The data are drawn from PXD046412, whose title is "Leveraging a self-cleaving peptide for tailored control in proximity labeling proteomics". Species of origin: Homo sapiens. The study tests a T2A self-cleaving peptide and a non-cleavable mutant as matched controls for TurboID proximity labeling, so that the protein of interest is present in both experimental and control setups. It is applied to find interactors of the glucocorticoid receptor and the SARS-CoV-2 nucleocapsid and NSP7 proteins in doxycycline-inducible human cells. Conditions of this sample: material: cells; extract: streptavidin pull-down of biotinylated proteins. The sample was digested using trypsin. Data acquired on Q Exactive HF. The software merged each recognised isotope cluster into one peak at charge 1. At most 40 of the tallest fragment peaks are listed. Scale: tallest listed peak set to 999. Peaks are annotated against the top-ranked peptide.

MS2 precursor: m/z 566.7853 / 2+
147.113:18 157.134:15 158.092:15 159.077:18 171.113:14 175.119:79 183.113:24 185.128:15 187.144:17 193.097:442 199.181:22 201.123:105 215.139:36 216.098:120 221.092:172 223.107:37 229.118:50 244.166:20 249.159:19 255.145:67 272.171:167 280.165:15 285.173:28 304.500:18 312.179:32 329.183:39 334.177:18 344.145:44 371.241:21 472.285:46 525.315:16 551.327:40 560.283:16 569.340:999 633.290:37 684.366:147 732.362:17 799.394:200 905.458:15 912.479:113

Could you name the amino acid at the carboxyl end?
Arginine (R)

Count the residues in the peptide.
Length: 10 residues.

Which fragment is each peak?
175.12 y1 +R; 272.17 y2 +P; 371.24 y3 +V; 472.29 y4 +T; 569.34 y5 +P; 285.17 y5++; 684.37 y6 +D; 799.39 y7 +D; 912.48 y8 +L; 221.09 b2 +GY; 334.18 b3 +L; 158.09 y1-NH3; 255.15 y2-NH3; 551.33 y5-H2O; 193.10 a2; 183.11 internal TV-H2O; 201.12 internal TV; 229.12 internal LD; 344.15 internal LDD

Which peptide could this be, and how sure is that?
GYLDDPTVPR
Probability correct: 99%
Competing matches: none found

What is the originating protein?
Glucose-6-phosphate 1-dehydrogenase (G6PD, P11413), residues 321 to 330.